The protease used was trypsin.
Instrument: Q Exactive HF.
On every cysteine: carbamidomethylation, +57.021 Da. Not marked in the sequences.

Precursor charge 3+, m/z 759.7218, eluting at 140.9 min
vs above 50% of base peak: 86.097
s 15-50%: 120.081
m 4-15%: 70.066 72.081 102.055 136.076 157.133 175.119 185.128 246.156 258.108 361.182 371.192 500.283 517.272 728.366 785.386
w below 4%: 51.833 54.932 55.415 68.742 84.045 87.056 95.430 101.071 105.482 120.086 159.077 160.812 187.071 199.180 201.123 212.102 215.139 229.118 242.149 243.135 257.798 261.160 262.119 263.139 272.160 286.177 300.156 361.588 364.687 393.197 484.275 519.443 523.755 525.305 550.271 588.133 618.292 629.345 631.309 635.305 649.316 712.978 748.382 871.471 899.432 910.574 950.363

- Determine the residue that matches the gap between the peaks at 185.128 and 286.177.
  A residue mass of 101.048, that of threonine (T), matches the observed gap of 101.049.

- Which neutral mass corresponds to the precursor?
  From (m/z − 1.00728) × 3 we get 2276.144 Da.

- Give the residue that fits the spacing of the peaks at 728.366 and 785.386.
  A difference of 57.020 is observed; it matches glycine (G), residue mass 57.021.

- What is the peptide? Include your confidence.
  IATSFEVLAGELFNGPNGVDAR
Confidence: near certain, 99%
Lower-ranked matches: nothing close

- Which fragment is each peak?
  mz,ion
70.07,immonium P
72.08,immonium V
84.05,immonium E-H2O
86.10,immonium L/I
87.06,immonium N
102.06,immonium E
120.08,immonium F
157.13,a2
159.08,internal GE-CO
175.12,y1
185.13,b2
187.07,internal GE
201.12,internal EV-CO
212.10,internal PN
215.14,internal EL-CO
229.12,internal EV
242.15,internal LAG
243.14,internal EL
246.16,y2
258.11,internal AGE
261.16,internal LF
262.12,internal FN
286.18,b3
300.16,internal GEL
361.18,y3
364.69,y7^2+
371.19,internal LAGE
393.20,y8^2+
517.27,y5
523.76,y10^2+
631.31,y6
649.32,b6
728.37,y7
748.38,b7
785.39,y8
899.43,y9

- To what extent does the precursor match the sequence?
  The theoretical value, m/z 759.7218, yields a relative error of -0.1 ppm.